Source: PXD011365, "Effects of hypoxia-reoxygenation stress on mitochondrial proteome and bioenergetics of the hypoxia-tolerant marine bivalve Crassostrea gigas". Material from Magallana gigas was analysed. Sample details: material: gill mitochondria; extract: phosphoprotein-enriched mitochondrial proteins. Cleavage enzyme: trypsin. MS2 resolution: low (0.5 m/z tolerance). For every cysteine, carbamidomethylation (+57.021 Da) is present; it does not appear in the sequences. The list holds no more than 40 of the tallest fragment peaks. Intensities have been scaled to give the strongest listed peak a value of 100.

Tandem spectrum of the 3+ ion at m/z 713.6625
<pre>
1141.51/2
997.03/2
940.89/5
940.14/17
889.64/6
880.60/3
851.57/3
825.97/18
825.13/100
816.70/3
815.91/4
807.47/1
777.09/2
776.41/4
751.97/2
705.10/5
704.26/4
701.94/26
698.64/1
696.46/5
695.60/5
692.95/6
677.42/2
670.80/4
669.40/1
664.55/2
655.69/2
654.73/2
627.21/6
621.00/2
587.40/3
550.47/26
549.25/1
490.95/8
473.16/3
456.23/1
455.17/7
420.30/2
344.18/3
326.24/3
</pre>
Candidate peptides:
- EMTEPGGEKAESSEKESSVK, 0.99
Mods: none
Theoretical neutral mass: 2137.9685 Da
Explained intensity: 67%
Cleavages seen: 9 of 19
Neutral mass: 2137.966 Da
Matched peaks: y4 420.30 | y5 549.25 | y6 677.42 | y15++ 776.41 | y16++ 825.13 | y16+++ 550.47 | y17++ 889.64 | y18++ 940.14 | y19+++ 670.80 | b7 701.94 | y16-H2O++ 815.91 | y17-H2O++ 880.60 | b3-H2O 344.18 | b4-H2O 473.16 | b11-H2O 1141.51